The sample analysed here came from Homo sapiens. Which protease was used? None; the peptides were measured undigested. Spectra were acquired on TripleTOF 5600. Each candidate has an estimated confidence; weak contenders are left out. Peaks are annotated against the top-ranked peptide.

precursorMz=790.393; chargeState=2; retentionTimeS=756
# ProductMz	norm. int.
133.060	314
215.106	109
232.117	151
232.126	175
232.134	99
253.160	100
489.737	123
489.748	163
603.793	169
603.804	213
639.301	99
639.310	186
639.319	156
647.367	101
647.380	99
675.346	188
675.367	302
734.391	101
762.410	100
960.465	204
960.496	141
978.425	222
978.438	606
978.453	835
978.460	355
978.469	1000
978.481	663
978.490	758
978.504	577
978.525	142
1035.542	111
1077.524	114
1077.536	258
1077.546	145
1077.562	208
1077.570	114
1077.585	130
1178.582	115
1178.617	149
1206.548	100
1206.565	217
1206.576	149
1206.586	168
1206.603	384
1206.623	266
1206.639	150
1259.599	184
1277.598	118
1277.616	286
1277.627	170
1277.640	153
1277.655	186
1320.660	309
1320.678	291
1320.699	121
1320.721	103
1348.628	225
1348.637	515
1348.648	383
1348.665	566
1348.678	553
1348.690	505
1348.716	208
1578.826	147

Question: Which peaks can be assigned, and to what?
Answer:
133.060	y1+
232.126	y2+
675.367	b5+
978.460	b8+
489.737	b8++
1077.536	b9+
1206.576	b10+
603.793	b10++
1277.616	b11+
639.310	b11++
1348.648	b12+
215.106	y2-NH3+
960.465	b8-H2O+
1259.599	b11-H2O+
647.367	a5+
1178.582	a10+
1320.660	a12+

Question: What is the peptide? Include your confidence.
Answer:
1. IRQNYSTDVEAAVN: 99%